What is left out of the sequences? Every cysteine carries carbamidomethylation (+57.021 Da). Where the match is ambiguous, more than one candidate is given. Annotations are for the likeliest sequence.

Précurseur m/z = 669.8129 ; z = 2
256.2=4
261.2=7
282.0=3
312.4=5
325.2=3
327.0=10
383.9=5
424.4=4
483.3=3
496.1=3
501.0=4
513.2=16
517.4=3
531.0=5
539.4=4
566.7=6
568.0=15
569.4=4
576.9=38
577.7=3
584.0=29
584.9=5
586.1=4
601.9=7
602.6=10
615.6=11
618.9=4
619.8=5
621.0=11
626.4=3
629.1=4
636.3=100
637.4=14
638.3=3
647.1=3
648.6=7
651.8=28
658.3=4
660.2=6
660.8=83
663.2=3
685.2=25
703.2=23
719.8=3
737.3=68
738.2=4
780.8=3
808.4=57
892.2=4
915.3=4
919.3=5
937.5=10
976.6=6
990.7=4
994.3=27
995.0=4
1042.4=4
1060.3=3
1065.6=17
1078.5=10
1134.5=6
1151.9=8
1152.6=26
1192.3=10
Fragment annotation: 261.2 y2 +NK, 539.4 y4 +DY, 636.3 y5 +P, 737.3 y6 +T, 808.4 y7 +A, 937.5 y8 +E, 994.3 y9 +G, 1065.6 y10 +A, 1152.6 y11 +S, 576.9 y11++, 626.4 y12++ +V, 703.2 b8, 915.3 b10 +PD, 1078.5 b11 +Y, 1192.3 b12 +N, 919.3 y8-H2O, 1134.5 y11-H2O, 568.0 y11-H2O++, 256.2 b3-H2O, 327.0 b4-H2O, 513.2 b6-H2O, 685.2 b8-H2O, 660.8 prec-H2O++, 637.4 y5 iso1, 738.2 y6 iso1
Leading candidate: SVSAGEATPDYNK, probability 99%
Formula: C56H87N15O23 | Calculated mass: 1337.6099 Da | Cleavages seen: 12 of 12 | Taxon: Acetobacterium wieringae | Measured neutral mass: 1337.611 Da | Order not fixed by the main ion series: none

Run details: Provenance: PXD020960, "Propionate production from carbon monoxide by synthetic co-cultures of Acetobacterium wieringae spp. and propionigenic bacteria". Organisms in this study: Acetobacterium wieringae and Anaerotignum neopropionicum DSM 3847. The sample: strain: Acetobacterium wieringae strain JM + Anaerotignum neopropionicum DSM 3847; material: cell pellet; treatment: carbon monoxide with 20 mM acetate; medium: basal medium with 1 mM formate, 0.1 g/L yeast extract, 20 mM acetate, CO/N2/CO2 (50:30:20) headspace; time: day 4; extract: SDS lysate, in-gel trypsin digest; fraction: gel slice 1. Proteins were subjected to digestion with trypsin. Fragmentation by CID; spectra measured on LTQ Orbitrap. MS2 resolution: low (0.5 m/z tolerance).